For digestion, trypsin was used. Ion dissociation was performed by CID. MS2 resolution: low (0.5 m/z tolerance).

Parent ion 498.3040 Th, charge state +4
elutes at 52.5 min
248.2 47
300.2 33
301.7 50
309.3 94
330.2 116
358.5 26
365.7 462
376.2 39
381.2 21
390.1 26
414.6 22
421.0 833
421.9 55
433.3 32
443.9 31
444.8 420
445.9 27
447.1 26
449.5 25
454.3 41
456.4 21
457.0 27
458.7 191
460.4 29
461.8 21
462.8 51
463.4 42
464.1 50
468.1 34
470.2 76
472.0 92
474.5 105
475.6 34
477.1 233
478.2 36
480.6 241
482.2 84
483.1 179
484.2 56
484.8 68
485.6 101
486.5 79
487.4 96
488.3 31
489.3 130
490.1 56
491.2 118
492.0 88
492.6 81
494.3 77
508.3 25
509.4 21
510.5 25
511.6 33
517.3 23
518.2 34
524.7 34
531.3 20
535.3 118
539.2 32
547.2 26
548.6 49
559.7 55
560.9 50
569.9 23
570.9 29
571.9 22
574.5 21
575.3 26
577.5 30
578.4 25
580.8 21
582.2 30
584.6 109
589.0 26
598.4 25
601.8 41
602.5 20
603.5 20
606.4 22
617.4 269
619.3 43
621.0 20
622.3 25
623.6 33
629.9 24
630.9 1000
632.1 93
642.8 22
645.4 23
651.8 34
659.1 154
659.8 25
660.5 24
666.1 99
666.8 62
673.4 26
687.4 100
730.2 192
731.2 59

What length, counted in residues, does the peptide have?
12 residues in total.

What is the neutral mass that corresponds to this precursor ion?
1989.187 Da. Working: subtract the proton mass 1.00728 from the m/z, then multiply by 4.

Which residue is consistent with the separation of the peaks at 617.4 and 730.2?
With a residue mass of 113.1, leucine or isoleucine (L/I) matches the gap of 112.8.

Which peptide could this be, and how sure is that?
[+229.1629]-SNSVLPFK[+229.1629]PEGK[+229.1629]
Posterior probability: 0.98

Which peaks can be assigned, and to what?
376.2 = y1, 659.1 = y4, 330.2 = y4++, 630.9 = y7++, 421.0 = y7+++, 687.4 = y8++, 458.7 = y8+++, 617.4 = b4, 730.2 = b5, 365.7 = b5++, 666.1 = b8++, 731.2 = b5 iso1